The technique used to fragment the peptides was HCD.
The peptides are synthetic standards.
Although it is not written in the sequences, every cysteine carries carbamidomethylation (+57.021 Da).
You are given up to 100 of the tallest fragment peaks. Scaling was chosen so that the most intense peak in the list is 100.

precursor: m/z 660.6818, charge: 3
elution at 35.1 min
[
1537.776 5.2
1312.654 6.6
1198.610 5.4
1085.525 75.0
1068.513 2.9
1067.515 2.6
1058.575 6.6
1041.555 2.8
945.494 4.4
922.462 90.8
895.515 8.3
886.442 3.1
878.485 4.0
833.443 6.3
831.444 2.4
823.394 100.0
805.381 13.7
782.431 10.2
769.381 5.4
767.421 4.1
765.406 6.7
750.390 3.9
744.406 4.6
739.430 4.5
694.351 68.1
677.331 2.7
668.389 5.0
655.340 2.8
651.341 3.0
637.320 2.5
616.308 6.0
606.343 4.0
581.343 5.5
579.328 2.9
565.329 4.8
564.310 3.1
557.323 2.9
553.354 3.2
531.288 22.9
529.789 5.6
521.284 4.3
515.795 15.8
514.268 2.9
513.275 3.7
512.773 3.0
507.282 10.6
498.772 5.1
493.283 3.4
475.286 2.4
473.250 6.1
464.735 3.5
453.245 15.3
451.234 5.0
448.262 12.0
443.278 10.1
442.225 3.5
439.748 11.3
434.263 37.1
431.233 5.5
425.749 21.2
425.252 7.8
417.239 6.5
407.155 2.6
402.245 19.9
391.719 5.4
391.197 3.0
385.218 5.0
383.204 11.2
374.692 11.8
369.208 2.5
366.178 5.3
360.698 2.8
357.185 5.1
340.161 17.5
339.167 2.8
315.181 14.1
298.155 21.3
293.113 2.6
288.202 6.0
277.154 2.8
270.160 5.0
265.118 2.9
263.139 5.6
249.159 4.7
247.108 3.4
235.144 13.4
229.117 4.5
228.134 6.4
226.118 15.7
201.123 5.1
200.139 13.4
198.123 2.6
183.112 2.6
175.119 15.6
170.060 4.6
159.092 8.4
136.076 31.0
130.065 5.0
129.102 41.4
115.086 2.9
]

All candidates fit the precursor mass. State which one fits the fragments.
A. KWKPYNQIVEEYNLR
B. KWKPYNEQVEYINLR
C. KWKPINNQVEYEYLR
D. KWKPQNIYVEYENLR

D, that is, KWKPQNIYVEYENLR. b and y ions with a match: 16 for A, 8 for B, 8 for C and 22 for D.

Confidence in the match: near certain
What each peak is: 136.08 -> imm Y, 159.09 -> imm W, 175.12 -> y1+, 198.12 -> PQ-CO internal, 200.14 -> NI-CO internal, 201.12 -> VE-CO internal, 226.12 -> PQ internal, 228.13 -> NI internal, 229.12 -> VE internal, 235.14 -> YV-CO internal, 249.16 -> IY-CO internal, 263.14 -> YV internal, 265.12 -> EY-CO internal, 277.15 -> IY internal, 288.20 -> y2+, 293.11 -> EY internal, 298.16 -> b2-NH3+, 315.18 -> b2+, 339.17 -> y5-NH3++, 340.16 -> PQN internal, 383.20 -> b6-NH3++, 385.22 -> y3-NH3+, 391.20 -> NIY internal, 391.72 -> b6++, 402.25 -> y3+, 407.16 -> YEN internal, 439.75 -> b7-NH3++, 443.28 -> b3+, 448.26 -> b7++, 453.25 -> PQNI internal, 513.28 -> y4-H2O+, 521.28 -> b8-NH3++, 529.79 -> b8++, 531.29 -> y4+, 579.33 -> b9++, 616.31 -> PQNIY internal, 668.39 -> b5+, 677.33 -> y5-NH3+, 694.35 -> y5+, 765.41 -> b6-NH3+, 769.38 -> y12++, 782.43 -> b6+, 805.38 -> y6-H2O+, 823.39 -> y6+, 878.49 -> b7-NH3+, 895.52 -> b7+, 922.46 -> y7+, 1041.56 -> b8-NH3+, 1058.58 -> b8+, 1067.52 -> y8-H2O+, 1068.51 -> y8-H2O+ 13C, 1085.53 -> y8+, 1198.61 -> y9+, 1312.65 -> y10+, 1537.78 -> y12+